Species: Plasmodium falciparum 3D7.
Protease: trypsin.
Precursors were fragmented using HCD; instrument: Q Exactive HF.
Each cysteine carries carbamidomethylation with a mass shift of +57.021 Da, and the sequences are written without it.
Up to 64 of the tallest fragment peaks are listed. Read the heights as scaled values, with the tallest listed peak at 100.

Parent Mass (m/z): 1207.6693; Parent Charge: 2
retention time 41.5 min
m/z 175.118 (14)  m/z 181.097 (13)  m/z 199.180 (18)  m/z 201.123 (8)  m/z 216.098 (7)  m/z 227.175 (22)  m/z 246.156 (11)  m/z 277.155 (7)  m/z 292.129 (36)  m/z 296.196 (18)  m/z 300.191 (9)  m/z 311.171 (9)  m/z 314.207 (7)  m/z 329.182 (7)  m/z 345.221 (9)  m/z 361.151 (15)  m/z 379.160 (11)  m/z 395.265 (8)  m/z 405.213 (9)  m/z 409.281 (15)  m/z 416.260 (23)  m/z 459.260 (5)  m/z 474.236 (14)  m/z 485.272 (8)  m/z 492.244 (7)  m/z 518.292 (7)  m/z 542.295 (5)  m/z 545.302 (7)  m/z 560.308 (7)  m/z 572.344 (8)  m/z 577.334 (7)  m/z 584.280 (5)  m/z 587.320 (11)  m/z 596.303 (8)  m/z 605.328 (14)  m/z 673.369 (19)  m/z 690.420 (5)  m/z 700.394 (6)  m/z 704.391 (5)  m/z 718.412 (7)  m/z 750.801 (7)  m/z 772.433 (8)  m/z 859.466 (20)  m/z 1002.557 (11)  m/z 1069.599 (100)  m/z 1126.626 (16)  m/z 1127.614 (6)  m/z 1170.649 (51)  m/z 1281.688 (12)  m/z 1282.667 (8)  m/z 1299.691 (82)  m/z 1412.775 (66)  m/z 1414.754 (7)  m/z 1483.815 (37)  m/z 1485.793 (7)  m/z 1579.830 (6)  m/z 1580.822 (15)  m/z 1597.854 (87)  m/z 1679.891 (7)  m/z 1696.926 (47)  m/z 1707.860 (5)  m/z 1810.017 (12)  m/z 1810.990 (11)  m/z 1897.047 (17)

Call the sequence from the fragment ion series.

Precursor m/z 1207.6693 at 2+ works out to 2413.324 Da neutral mass.

y ions read from the C-terminal end; the starting point is water plus a proton (19.018):
y1 175.118: +156.100 = R
y2 246.156: +71.038 = A
y3 345.221: +99.065 = V
y4 416.260: +71.039 = A
y5 545.302: +129.042 = E
y6 673.369: +128.067 = Q
y7 772.433: +99.064 = V
y8 859.466: +87.033 = S
y10 1069.599: +210.133 = a gap that could be L/I + P
y11 1170.649: +101.050 = T
y12 1299.691: +129.042 = E
y13 1412.775: +113.084 = L/I
y14 1483.815: +71.040 = A
y15 1597.854: +114.039 = N
y16 1696.926: +99.072 = V
y17 1810.017: +113.091 = L/I
y18 1897.047: +87.030 = S
Beyond the last y ion, up to the whole peptide (MH+): 517.28 = an unresolved gap

b series read N-terminus first; origin at a proton (1.007):
b2 227.175: +226.168 = perhaps L/I + L/I
b4 518.292: +291.117 = a gap that could be Q + Y
b5 605.328: +87.036 = S
b6 718.412: +113.084 = L/I
b? 1002.557: +284.145 = a gap that could be F + H, or Q + R

The steps fix {226.168}{291.117}SLVNALET{210.133}SVQEAVAR, where a mass stands for residues that they leave open. L is written for L/I.

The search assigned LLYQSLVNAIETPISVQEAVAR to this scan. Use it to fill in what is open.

LL accounts for the 226.168 gap (calc. 226.168).
YQ accounts for the 291.117 gap (calc. 291.122).
PI accounts for the 210.133 gap (calc. 210.137).
Whole peptide: calculated 2413.322 Da, measured 2413.324.

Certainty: 99%
Marked peaks:
175.118: y1
199.180: a2
201.123: internal-SL
216.098: internal-QS
227.175: b2
246.156: y2
277.155: internal-LY
292.129: internal-YQ
300.191: internal-SLV
311.171: internal-QSL-H2O
329.182: internal-QSL
345.221: y3
361.151: internal-YQS-H2O
379.160: internal-YQS
405.213: internal-LYQ
416.260: y4
492.244: internal-LYQS
518.292: b4
545.302: y5
577.334: a5
587.320: b5-H2O
605.328: b5
673.369: y6
690.420: a6
700.394: b6-H2O
718.412: b6
772.433: y7
859.466: y8
1002.557: b9
1069.599: y10
1170.649: y11
1281.688: y12-H2O
1282.667: y12-NH3
1299.691: y12
1412.775: y13
1483.815: y14
1579.830: y15-H2O
1580.822: y15-NH3
1597.854: y15
1679.891: y16-NH3
1696.926: y16
1810.017: y17
1897.047: y18